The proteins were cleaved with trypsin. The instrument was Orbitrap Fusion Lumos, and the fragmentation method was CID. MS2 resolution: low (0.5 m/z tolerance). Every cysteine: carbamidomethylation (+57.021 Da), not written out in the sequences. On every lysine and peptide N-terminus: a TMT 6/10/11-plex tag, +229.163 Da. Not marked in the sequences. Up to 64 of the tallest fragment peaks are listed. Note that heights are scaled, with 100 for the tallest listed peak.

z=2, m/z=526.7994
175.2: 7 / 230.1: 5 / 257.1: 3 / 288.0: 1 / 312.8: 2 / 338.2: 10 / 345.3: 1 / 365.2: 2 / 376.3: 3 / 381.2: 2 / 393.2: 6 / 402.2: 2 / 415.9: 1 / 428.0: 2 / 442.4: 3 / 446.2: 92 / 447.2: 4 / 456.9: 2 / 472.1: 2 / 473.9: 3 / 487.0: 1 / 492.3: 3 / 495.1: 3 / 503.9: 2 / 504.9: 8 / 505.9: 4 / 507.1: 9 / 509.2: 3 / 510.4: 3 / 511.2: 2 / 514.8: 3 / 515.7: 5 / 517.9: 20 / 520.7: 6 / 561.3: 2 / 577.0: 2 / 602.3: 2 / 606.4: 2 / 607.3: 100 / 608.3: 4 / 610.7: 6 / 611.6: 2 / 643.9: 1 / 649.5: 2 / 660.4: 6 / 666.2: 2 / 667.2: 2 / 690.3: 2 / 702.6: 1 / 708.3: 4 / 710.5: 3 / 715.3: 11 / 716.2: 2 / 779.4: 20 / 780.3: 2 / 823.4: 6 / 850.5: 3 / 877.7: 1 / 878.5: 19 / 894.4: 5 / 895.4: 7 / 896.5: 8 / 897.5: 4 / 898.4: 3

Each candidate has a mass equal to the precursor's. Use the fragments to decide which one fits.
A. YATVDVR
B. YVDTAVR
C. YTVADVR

Choice B, YVDTAVR. Matched ions (b and y): 5 for A, 11 for B and 5 for C.

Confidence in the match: 99%
Annotated peaks: 175.2 (y1) | 446.2 (y4) | 660.4 (y6) | 393.2 (b1) | 492.3 (b2) | 607.3 (b3) | 708.3 (b4) | 779.4 (b5) | 878.5 (b6) | 257.1 (y2-NH3) | 690.3 (b4-H2O) | 850.5 (a6) | 517.9 (p-H2O 2+) | 447.2 (y4 isotope) | 608.3 (b3 isotope) | 780.3 (b5 isotope)